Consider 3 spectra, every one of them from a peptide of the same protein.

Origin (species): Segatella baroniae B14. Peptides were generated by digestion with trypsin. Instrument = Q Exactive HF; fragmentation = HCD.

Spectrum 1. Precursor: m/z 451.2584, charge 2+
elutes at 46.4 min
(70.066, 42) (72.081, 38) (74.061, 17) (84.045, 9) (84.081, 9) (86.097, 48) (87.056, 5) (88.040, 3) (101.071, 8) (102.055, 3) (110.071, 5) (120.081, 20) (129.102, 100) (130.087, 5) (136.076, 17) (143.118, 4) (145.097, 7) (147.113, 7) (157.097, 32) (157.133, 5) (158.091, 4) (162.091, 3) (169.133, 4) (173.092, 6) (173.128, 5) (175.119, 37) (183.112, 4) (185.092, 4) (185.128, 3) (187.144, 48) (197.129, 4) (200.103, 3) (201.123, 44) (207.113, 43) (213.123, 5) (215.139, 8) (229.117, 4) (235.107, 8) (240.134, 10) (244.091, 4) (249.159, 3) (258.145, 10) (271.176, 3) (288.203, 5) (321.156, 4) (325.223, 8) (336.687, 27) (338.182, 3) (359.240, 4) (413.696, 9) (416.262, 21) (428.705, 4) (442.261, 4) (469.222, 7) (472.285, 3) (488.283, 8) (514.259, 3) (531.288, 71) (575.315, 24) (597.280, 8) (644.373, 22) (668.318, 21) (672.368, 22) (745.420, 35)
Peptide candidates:
#1 GVTIDQIR (almost certain)
Ion assignments:
(70.066, 42)[?] (72.081, 38)[V immonium] (74.061, 17)[T immonium] (84.045, 9)[Q-NH3 immonium] (84.081, 9)[?] (86.097, 48)[L/I immonium] (87.056, 5)[?] (88.040, 3)[D immonium] (101.071, 8)[Q immonium] (102.055, 3)[?] (110.071, 5)[?] (120.081, 20)[?] (129.102, 100)[a2] (130.087, 5)[?] (136.076, 17)[?] (143.118, 4)[?] (145.097, 7)[?] (147.113, 7)[?] (157.097, 32)[b2] (157.133, 5)[?] (158.091, 4)[y1-NH3] (162.091, 3)[?] (169.133, 4)[?] (173.092, 6)[?] (173.128, 5)[int(VT-CO)] (175.119, 37)[y1] (183.112, 4)[int(VT-H2O)] (185.092, 4)[?] (185.128, 3)[?] (187.144, 48)[int(TI-CO)] (197.129, 4)[int(TI-H2O)] (200.103, 3)[?] (201.123, 44)[int(VT)] (207.113, 43)[?] (213.123, 5)[?] (215.139, 8)[int(TI)] (229.117, 4)[?] (235.107, 8)[?] (240.134, 10)[b3-H2O] (244.091, 4)[int(DQ)] (249.159, 3)[?] (258.145, 10)[b3] (271.176, 3)[y2-NH3] (288.203, 5)[y2] (321.156, 4)[?] (325.223, 8)[?] (336.687, 27)[?] (338.182, 3)[?] (359.240, 4)[?] (413.696, 9)[?] (416.262, 21)[y3] (428.705, 4)[?] (442.261, 4)[?] (469.222, 7)[?] (472.285, 3)[?] (488.283, 8)[?] (514.259, 3)[y4-NH3] (531.288, 71)[y4] (575.315, 24)[?] (597.280, 8)[?] (644.373, 22)[y5] (668.318, 21)[?] (672.368, 22)[?] (745.420, 35)[y6]
Looks chimeric with: DLPSEIAR/2 at m/z 450.74, with b2 229.117, y3 359.240, y4 488.283, y5 575.315, y6 672.368

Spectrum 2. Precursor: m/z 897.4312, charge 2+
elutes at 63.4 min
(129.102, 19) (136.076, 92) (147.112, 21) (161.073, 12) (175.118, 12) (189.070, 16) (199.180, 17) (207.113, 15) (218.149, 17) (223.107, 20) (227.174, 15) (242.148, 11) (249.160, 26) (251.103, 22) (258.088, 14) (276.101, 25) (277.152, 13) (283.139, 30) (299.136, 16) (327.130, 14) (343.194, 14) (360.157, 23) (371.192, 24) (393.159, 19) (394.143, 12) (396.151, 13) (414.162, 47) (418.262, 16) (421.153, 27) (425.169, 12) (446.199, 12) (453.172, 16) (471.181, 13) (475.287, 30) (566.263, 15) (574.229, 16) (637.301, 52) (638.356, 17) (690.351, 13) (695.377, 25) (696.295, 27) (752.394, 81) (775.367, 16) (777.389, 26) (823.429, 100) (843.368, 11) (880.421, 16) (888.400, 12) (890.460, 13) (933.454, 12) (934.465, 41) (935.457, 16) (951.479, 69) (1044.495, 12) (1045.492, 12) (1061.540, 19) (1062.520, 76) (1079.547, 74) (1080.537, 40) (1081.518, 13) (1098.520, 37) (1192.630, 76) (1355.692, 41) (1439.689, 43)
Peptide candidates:
#1 GMSYYIQQAGGYGSLAK (almost certain)
Ion assignments:
(129.102, 19)[y1-H2O] (136.076, 92)[Y immonium] (147.112, 21)[y1] (161.073, 12)[a2] (175.118, 12)[?] (189.070, 16)[b2] (199.180, 17)[?] (207.113, 15)[?] (218.149, 17)[y2] (223.107, 20)[int(SY-CO)] (227.174, 15)[?] (242.148, 11)[int(IQ)] (249.160, 26)[int(YI-CO)] (251.103, 22)[int(SY)] (258.088, 14)[b3-H2O] (276.101, 25)[b3] (277.152, 13)[int(YI)] (283.139, 30)[?] (299.136, 16)[int(YY-CO)] (327.130, 14)[int(YY)] (343.194, 14)[?] (360.157, 23)[?] (371.192, 24)[?] (393.159, 19)[?] (394.143, 12)[?] (396.151, 13)[?] (414.162, 47)[int(SYY)] (418.262, 16)[y4] (421.153, 27)[b4-H2O] (425.169, 12)[?] (446.199, 12)[?] (453.172, 16)[?] (471.181, 13)[?] (475.287, 30)[y5] (566.263, 15)[?] (574.229, 16)[?] (637.301, 52)[?] (638.356, 17)[y6] (690.351, 13)[?] (695.377, 25)[y7] (696.295, 27)[?] (752.394, 81)[y8] (775.367, 16)[?] (777.389, 26)[?] (823.429, 100)[y9] (843.368, 11)[b7] (880.421, 16)[?] (888.400, 12)[?] (890.460, 13)[?] (933.454, 12)[?] (934.465, 41)[y10-NH3] (935.457, 16)[?] (951.479, 69)[y10] (1044.495, 12)[?] (1045.492, 12)[?] (1061.540, 19)[y11-H2O] (1062.520, 76)[y11-NH3] (1079.547, 74)[y11] (1080.537, 40)[?] (1081.518, 13)[?] (1098.520, 37)[?] (1192.630, 76)[y12] (1355.692, 41)[y13] (1439.689, 43)[?]

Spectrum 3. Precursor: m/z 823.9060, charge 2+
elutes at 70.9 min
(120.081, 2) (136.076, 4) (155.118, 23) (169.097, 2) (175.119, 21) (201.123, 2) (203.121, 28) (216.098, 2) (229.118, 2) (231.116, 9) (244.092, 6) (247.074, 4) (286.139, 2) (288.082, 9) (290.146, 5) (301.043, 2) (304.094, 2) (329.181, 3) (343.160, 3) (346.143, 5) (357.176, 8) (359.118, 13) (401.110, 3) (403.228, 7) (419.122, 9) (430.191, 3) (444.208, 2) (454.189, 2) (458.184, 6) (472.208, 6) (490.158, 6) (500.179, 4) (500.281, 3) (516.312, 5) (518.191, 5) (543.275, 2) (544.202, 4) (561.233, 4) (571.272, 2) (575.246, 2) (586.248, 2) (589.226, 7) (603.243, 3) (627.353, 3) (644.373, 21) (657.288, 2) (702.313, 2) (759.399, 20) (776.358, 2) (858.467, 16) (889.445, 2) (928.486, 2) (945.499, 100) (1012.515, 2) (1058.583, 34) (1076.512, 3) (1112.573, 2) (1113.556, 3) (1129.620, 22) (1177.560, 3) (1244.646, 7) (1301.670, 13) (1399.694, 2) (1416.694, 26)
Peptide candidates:
#1 VMDGDAISVDQILDR (almost certain)
Ion assignments:
(120.081, 2)[?] (136.076, 4)[?] (155.118, 23)[?] (169.097, 2)[?] (175.119, 21)[y1] (201.123, 2)[int(IS)] (203.121, 28)[a2] (216.098, 2)[int(DQ-CO)] (229.118, 2)[int(LD)] (231.116, 9)[b2] (244.092, 6)[int(DQ)] (247.074, 4)[int(MD)] (286.139, 2)[?] (288.082, 9)[int(DGD)] (290.146, 5)[y2] (301.043, 2)[?] (304.094, 2)[int(MDG)] (329.181, 3)[?] (343.160, 3)[int(VDQ)] (346.143, 5)[b3] (357.176, 8)[int(DQI)] (359.118, 13)[int(DGDA)] (401.110, 3)[?] (403.228, 7)[y3] (419.122, 9)[int(MDGD)] (430.191, 3)[int(SVDQ)] (444.208, 2)[?] (454.189, 2)[?] (458.184, 6)[?] (472.208, 6)[?] (490.158, 6)[?] (500.179, 4)[b5-H2O] (500.281, 3)[?] (516.312, 5)[y4] (518.191, 5)[b5] (543.275, 2)[?] (544.202, 4)[?] (561.233, 4)[a6] (571.272, 2)[?] (575.246, 2)[?] (586.248, 2)[?] (589.226, 7)[b6] (603.243, 3)[?] (627.353, 3)[?] (644.373, 21)[y5] (657.288, 2)[?] (702.313, 2)[b7] (759.399, 20)[y6] (776.358, 2)[?] (858.467, 16)[y7] (889.445, 2)[?] (928.486, 2)[?] (945.499, 100)[y8] (1012.515, 2)[?] (1058.583, 34)[y9] (1076.512, 3)[?] (1112.573, 2)[?] (1113.556, 3)[?] (1129.620, 22)[y10] (1177.560, 3)[?] (1244.646, 7)[y11] (1301.670, 13)[y12] (1399.694, 2)[?] (1416.694, 26)[y13]

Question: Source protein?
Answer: Putative polysaccharide biosynthesis protein (PBR_2418, D8DUL9).

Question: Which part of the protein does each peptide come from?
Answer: GVTIDQIR (52-59), VMDGDAISVDQILDR (394-408), GMSYYIQQAGGYGSLAK (740-756).

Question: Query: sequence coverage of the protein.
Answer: 40/817 residues (5%).